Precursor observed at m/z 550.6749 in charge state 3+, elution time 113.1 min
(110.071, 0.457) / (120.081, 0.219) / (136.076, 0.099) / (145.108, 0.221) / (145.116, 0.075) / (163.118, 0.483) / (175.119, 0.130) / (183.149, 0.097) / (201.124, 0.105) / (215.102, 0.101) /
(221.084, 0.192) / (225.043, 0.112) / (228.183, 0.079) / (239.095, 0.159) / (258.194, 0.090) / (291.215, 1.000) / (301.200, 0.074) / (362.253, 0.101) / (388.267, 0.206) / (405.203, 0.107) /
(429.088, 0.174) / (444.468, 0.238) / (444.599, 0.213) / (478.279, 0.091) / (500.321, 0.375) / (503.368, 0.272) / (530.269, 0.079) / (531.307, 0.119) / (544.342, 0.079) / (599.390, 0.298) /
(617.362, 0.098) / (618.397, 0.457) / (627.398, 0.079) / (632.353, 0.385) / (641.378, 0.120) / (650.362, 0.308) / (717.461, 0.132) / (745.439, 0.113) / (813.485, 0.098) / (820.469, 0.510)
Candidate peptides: {"[iTRAQ4plex]-VFSATLGLVDIVK[iTRAQ4plex]": 0.99}
Molecular formula: C72[13C]6H132N16[15N]2O20; Theoretical neutral mass: 1649.0007 Da; Share of listed intensity explained: 47%; Cleavages seen: 7 of 12; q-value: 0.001; Protein's organism: Homo sapiens; Stretches of unproven order: V1-S3, A4-T5, L6-G7, I11-V12
Peak labels: 120.081 (immonium F) | 145.108 (whole tag) | 215.102 (int. VD) | 291.215 (y1) | 478.279 (b3) | 503.368 (y3) | 531.307 (b4-H2O) | 618.397 (y4) | 632.353 (b5-H2O) | 650.362 (b5) | 717.461 (y5) | 745.439 (b6-H2O) | 820.469 (b7)

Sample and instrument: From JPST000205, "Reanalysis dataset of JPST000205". Sample species: Homo sapiens. Experimental condition: strain: HCT116; material: cells; health: colorectal cancer; itraq mix: metastatic clone (116, 117) vs non-metastatic parent clone (114, 115). Protease: trypsin. Spectra from LTQ Orbitrap Velos.